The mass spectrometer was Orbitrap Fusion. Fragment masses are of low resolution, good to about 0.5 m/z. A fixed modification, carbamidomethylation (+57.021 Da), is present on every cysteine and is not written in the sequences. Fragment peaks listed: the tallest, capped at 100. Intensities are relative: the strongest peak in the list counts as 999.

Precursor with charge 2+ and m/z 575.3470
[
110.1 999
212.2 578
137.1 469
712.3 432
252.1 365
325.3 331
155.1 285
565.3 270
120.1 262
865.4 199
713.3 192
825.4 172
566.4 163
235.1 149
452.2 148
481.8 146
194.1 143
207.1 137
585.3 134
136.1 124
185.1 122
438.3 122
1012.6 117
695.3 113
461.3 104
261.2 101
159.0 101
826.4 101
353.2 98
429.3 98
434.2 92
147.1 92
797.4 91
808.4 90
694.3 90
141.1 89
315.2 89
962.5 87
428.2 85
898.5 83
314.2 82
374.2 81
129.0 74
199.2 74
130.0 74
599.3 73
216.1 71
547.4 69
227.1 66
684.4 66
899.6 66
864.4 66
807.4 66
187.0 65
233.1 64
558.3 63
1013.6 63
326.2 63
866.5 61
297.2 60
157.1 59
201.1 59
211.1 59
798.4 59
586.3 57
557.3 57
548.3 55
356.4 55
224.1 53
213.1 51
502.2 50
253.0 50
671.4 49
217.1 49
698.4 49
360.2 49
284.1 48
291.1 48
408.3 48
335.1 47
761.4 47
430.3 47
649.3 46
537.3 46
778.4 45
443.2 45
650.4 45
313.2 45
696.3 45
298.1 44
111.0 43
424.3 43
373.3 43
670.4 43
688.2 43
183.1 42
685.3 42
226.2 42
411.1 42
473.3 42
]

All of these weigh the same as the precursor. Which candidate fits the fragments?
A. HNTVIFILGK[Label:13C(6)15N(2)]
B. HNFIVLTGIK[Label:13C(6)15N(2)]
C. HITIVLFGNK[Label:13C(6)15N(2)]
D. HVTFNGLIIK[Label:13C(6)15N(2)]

A, i.e. HNTVIFILGK[Label:13C(6)15N(2)]. Count of matched b and y ions: 16 for A, 6 for B, 8 for C and 3 for D.

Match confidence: 99%
Interpreted peaks:
  120.1 F immonium
  137.1 y(1)-H2O
  155.1 y(1)
  194.1 y(2)-H2O
  212.2 y(2)
  224.1 a(2)
  235.1 b(2)-NH3
  252.1 b(2)
  325.3 y(3)
  335.1 b(3)-H2O
  353.2 b(3)
  424.3 a(4)
  434.2 b(4)-H2O
  438.3 y(4)
  452.2 b(4)
  537.3 a(5)
  565.3 b(5)
  585.3 y(5)
  586.3 y(5) iso1
  684.4 a(6)
  694.3 b(6)-H2O
  695.3 b(6)-NH3
  696.3 b(6)-NH3 iso1
  698.4 y(6)
  712.3 b(6)
  713.3 b(6) iso1
  797.4 y(7)
  798.4 y(7) iso1
  807.4 b(7)-H2O
  808.4 b(7)-NH3
  825.4 b(7)
  826.4 b(7) iso1
  898.5 y(8)
  1012.6 y(9)
  1013.6 y(9) iso1